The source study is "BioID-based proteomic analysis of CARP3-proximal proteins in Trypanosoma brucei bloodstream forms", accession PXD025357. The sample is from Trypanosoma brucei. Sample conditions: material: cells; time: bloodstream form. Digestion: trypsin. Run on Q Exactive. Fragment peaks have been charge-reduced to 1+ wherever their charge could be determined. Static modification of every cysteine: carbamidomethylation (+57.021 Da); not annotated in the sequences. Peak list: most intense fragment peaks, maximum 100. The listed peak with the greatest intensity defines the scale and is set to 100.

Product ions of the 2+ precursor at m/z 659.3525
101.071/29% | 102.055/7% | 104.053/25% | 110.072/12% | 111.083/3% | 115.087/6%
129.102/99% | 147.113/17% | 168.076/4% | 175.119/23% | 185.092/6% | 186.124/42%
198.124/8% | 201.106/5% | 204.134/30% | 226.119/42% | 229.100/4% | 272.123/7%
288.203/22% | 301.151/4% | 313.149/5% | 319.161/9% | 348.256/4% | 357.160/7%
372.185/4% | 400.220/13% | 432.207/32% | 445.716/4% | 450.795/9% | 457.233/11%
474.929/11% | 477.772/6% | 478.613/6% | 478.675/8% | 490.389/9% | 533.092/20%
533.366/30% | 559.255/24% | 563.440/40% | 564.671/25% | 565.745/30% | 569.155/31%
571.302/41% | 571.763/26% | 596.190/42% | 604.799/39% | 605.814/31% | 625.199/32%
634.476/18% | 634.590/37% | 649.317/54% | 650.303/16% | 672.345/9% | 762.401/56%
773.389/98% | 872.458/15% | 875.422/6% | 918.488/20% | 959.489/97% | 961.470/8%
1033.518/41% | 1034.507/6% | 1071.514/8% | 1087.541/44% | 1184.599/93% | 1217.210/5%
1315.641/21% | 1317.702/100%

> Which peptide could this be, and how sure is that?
{"VGKDGVITTQDGK": "very high"}

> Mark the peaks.
101.071  immonium Q
129.102  a2
147.113  y1
186.124  y2-H2O
204.134  y2
272.123  int. DGV
301.151  y3-H2O
319.161  y3
400.220  b4
649.317  y6
762.401  y7
918.488  y9
1033.518  y10
1317.702  prec